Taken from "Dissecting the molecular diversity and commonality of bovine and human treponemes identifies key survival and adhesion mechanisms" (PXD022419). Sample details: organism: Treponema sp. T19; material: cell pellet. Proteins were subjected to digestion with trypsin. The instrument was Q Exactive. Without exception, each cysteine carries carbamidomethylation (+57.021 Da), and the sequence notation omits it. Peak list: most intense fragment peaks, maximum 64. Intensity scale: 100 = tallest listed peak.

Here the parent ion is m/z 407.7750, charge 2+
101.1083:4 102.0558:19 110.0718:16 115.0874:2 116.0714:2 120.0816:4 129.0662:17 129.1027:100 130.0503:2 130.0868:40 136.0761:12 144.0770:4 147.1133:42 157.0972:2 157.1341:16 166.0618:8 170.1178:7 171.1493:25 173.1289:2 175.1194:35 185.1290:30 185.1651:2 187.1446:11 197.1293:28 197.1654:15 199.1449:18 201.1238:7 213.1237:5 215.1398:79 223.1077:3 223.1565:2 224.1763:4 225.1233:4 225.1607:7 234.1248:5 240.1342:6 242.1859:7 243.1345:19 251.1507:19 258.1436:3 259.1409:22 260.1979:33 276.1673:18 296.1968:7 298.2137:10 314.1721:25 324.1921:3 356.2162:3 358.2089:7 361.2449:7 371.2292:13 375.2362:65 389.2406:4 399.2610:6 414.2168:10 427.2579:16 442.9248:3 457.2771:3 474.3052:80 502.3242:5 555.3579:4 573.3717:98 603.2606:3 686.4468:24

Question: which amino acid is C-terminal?
Lysine (K).

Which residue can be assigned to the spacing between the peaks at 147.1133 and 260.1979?
The observed gap, 113.0846, agrees with the residue mass of leucine or isoleucine (L/I), 113.0841.

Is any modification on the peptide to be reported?
No reportable modification.

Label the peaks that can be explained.
y1-H2O	129.10
y1	147.11
y1-NH3	130.09
y2	260.20
internal-ALE	314.17
y6	686.45
immonium E	102.06
internal-LALE	427.26
y3-H2O	371.23
internal-LAL	298.21
b3-NH3	296.20
b2	242.19
b2-NH3	225.16
precursor-NH3 2+	399.26
y4	502.32
b2-H2O	224.18
y3	389.24
a1	101.11
internal-LEI	356.22

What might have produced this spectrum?
* KLALEIK	98%

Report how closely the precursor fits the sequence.
+3.7 ppm, based on a calculated m/z of 407.7735.

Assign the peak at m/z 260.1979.
The peak at m/z 260.1979 is y2: the last 2 residues (IK), charge 1+.

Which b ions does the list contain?
b2.

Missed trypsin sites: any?
Count: 1. Location: after K1.